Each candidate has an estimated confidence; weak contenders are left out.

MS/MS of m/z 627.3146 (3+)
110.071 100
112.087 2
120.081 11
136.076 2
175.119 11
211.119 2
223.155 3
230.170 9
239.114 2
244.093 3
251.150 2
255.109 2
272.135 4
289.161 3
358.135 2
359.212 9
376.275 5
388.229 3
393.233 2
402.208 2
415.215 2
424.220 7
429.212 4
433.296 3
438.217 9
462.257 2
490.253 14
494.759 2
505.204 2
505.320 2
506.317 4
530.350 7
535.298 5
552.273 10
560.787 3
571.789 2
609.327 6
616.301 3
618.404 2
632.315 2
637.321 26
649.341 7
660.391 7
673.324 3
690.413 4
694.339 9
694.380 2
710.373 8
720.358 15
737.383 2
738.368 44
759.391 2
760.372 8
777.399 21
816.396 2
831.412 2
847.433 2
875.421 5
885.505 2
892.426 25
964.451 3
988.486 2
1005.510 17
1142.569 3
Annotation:
| m/z | ion |
|---|---|
| 175.119 | y1 |
| 289.161 | y2 |
| 388.229 | y3 |
| 535.298 | y4 |
| 649.341 | y5 |
| 777.399 | y6 |
| 892.426 | y7 |
| 1005.510 | y8 |
| 1142.569 | y9 |
| 571.789 | y9++ |
| 359.212 | b1 |
| 490.253 | b2 |
| 637.321 | b3 |
| 738.368 | b4 |
| 875.421 | b5 |
| 438.217 | b5++ |
| 494.759 | b6++ |
| 552.273 | b7++ |
| 616.301 | b8++ |
| 673.324 | b9++ |
| 272.135 | y2-NH3 |
| 632.315 | y5-NH3 |
| 760.372 | y6-NH3 |
| 988.486 | y8-NH3 |
| 720.358 | b4-H2O |
| 429.212 | b5-H2O++ |
| 462.257 | a2 |
| 609.327 | a3 |
| 710.373 | a4 |
| 847.433 | a5 |
| 211.119 | int TH-CO |
| 223.155 | int HL-CO |
| 239.114 | int TH |
| 244.093 | int DQ |
| 251.150 | int HL |
| 358.135 | int DQN |
| 505.204 | int DQNF |
| 110.071 | imm(H) |
| 112.087 | imm(R-NH3) |
| 120.081 | imm(F) |
| 230.170 | whole tag |
Interpretation: (tmt)-EMFTHLDQNFVNR (confidence 99%)
PTMs: a TMT 6/10/11-plex tag on the N-terminus
Theoretical neutral mass: 1878.9250 Da
Error: -1.6 ppm
Matched intensity: 85%
Bond coverage: 12 of 12
Species: Mus musculus
Observed mass: 1878.922 Da
Residues whose order the peaks leave open: none

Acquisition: The origin of the sample is Mus musculus. Peptides were produced with trypsin as the protease. The mass spectrometer used was Orbitrap Exploris 240, with HCD as the fragmentation method.